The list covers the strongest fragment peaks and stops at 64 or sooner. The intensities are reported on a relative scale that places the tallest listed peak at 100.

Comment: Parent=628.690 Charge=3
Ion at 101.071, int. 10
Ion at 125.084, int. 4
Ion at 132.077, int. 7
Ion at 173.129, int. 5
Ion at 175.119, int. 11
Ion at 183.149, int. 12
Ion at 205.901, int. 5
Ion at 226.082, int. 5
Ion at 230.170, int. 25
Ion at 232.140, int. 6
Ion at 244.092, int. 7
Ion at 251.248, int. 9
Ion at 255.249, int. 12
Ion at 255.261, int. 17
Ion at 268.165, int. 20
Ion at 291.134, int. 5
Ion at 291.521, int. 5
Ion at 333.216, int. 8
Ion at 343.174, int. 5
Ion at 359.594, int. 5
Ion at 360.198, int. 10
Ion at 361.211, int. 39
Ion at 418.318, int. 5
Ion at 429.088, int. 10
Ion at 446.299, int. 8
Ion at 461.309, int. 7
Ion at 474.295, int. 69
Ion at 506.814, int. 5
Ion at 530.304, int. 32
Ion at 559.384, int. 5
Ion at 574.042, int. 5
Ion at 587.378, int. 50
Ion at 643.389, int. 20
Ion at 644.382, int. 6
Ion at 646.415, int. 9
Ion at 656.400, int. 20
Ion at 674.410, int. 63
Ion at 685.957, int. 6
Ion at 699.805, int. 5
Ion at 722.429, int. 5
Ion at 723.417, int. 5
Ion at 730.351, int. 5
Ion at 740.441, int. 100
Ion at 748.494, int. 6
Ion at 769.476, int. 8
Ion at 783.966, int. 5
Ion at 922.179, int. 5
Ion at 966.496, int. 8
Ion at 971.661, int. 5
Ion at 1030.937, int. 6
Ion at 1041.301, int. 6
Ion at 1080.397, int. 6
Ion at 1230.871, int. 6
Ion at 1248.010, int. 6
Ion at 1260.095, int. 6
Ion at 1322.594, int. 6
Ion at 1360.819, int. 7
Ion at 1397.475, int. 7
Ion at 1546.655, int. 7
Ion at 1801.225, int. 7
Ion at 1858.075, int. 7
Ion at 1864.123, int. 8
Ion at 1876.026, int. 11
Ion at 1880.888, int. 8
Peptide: [TMT6plex]-MIISINQDPLGIQGR, probability 0.99
Mods: a TMT 6/10/11-plex tag on the N-terminus | Explained intensity: 65% | Backbone bonds with an ion: 10 of 14 | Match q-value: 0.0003 | Taxon: Cyprinodon variegatus | Measured neutral mass: 1883.048 Da | Residues whose order the peaks leave open: I5-D8, G11-I12
Assigned peaks:
ion	m/z
imm(Q)	101.071
y1	175.119
whole tag	230.170
y2	232.140
int QD	244.092
int PLG	268.165
a1	333.216
y3-NH3	343.174
y3	360.198
b1	361.211
a2	446.299
b2	474.295
y5	530.304
a3	559.384
b3	587.378
y6	643.389
a4	646.415
b4-H2O	656.400
b4	674.410
y7-NH3	723.417
y7	740.441
y9-NH3	966.496

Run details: Origin (species): Cyprinodon variegatus. The sample: run type: fraction series; material: liver; sex: male; TMT mix: 5 ethinyl estradiol 100 ng/L pools and 5 solvent control (DMSO) pools; time: 7 days exposure. Digestion was done with trypsin. MS instrument: LTQ Orbitrap Elite.